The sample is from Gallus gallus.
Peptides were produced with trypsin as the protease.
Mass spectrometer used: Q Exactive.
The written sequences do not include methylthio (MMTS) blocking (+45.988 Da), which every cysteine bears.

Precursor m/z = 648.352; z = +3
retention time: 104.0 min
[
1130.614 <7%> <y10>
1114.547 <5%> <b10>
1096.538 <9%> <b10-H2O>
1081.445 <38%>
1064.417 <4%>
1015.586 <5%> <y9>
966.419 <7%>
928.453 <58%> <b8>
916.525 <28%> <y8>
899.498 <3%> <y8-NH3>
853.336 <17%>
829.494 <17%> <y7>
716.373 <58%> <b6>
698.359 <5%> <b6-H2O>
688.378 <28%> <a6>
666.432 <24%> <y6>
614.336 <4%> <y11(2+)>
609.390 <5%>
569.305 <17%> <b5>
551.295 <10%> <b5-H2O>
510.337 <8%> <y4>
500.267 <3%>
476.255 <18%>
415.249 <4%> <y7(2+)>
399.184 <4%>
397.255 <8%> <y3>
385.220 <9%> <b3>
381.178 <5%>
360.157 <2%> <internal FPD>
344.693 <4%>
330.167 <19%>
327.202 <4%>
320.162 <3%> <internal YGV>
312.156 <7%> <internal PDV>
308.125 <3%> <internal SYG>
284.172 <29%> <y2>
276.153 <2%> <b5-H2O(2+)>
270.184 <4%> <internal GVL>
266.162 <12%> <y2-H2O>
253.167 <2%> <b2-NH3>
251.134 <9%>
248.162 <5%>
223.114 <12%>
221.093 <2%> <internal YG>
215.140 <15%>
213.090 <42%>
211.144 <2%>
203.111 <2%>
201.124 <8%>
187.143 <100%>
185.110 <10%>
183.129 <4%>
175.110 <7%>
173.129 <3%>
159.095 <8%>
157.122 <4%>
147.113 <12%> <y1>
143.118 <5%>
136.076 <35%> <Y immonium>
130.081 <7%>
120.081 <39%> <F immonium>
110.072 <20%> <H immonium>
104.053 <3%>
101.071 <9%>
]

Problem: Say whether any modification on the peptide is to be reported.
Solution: Negative.

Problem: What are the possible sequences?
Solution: LRDPSFPDVSYGVLIHK (near certain)
Probable second peptide in the scan: TIDLCNNPMTK (2+, m/z 648.29): 215.14 -> b2, 248.16 -> y2, 330.17 -> b3, 476.26 -> y4, 853.34 -> y7, 966.42 -> y8, 1081.45 -> y9